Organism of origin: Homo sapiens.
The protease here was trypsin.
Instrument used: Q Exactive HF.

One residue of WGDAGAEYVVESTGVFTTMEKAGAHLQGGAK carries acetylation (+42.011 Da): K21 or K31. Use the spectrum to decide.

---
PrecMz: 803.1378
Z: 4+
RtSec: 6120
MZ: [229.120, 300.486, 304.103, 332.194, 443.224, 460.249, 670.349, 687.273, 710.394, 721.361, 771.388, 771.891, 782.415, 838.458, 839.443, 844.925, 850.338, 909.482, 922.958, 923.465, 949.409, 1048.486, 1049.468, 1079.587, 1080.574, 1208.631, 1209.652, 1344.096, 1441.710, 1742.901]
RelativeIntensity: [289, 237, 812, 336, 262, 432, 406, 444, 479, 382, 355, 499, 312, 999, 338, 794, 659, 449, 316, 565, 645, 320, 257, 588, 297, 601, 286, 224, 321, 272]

Modification at K21 explains y7 at 710.394, y9 at 838.458 and y10 at 909.482; modification at K31 does not. WGDAGAEYVVESTGVFTTMEK(ac)AGAHLQGGAK, with K21 as the site.

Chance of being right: 0.99
Fragment annotation: 838.458 (y9) | 844.925 (y16^2+) | 850.338 (b8) | 949.409 (b9) | 1208.631 (y12) | 1079.587 (y11) | 923.465 (y18^2+ isotope) | 771.891 (y15^2+ isotope) | 710.394 (y7) | 909.482 (y10) | 687.273 (b7) | 460.249 (y5) | 670.349 (y13^2+) | 721.361 (y21^3+) | 771.388 (y15^2+) | 332.194 (y4) | 1048.486 (b10) | 922.958 (y18^2+) | 229.120 (internal-VE) | 443.224 (y5-NH3)